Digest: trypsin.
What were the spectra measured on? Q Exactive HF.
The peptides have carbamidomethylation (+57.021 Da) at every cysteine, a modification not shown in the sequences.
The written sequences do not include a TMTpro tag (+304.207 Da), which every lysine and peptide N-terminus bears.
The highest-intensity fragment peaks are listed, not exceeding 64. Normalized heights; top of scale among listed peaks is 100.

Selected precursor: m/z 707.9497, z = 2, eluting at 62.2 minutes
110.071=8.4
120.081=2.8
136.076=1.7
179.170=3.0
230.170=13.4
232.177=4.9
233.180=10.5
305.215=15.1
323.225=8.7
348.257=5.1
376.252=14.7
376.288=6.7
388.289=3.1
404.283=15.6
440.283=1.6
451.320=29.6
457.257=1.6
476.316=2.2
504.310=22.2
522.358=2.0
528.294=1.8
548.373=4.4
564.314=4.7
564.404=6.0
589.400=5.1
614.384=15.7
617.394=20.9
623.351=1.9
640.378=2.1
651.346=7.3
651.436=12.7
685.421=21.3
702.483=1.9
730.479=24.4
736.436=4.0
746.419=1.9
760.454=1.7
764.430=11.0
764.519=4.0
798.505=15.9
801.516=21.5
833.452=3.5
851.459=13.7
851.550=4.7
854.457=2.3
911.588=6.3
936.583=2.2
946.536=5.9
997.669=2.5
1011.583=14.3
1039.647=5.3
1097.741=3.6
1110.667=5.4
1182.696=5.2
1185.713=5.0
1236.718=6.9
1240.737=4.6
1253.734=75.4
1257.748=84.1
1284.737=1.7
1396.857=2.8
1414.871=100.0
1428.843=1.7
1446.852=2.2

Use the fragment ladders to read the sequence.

A neutral mass of 1413.885 Da follows from the precursor at m/z 707.9497 with charge 2+.

The y ladder begins at 19.018 (water plus a proton) and is read from the C-terminus:
y1 451.320: +432.302 = K(+304.21)
y2 614.384: +163.064 = Y
y3 685.421: +71.037 = A
y4 798.505: +113.084 = L/I
y5 911.588: +113.083 = L/I
y6 1039.647: +128.059 = Q
The gap from the last y ion to the whole peptide (MH+) is 375.25, which corresponds to A with the terminal +304.21

b series, N-terminal end first, starting from the mass of a proton (1.007):
b1 376.252: +375.245 = A with the terminal +304.21
b2 504.310: +128.058 = Q
b3 617.394: +113.084 = L/I
b4 730.479: +113.085 = L/I
b5 801.516: +71.037 = A
MH+ - H2O - last b ion: 595.37 = maybe K(+304.21) + Y; order not shown

AQILAYK is the matched peptide, and its calculated mass is 1413.884 Da. The steps do not tell L from I, so the letters chosen there are not shown by the ladders.

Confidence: confident
Assigned peaks:
136.08,immonium Y
305.22,whole tag
348.26,a1
376.25,b1
451.32,y1
476.32,a2
504.31,b2
589.40,a3
614.38,y2
617.39,b3
685.42,y3
702.48,a4
730.48,b4
798.51,y4
801.52,b5
911.59,y5
1039.65,y6
Probable co-eluting peptide: VCSLSLK, 2+, precursor 707.93. Ions: b2 564.31, y2 564.40, b3 651.35, y3 651.44, b4 764.43, y4 764.52, b5 851.46, y5 851.55, y6 1011.58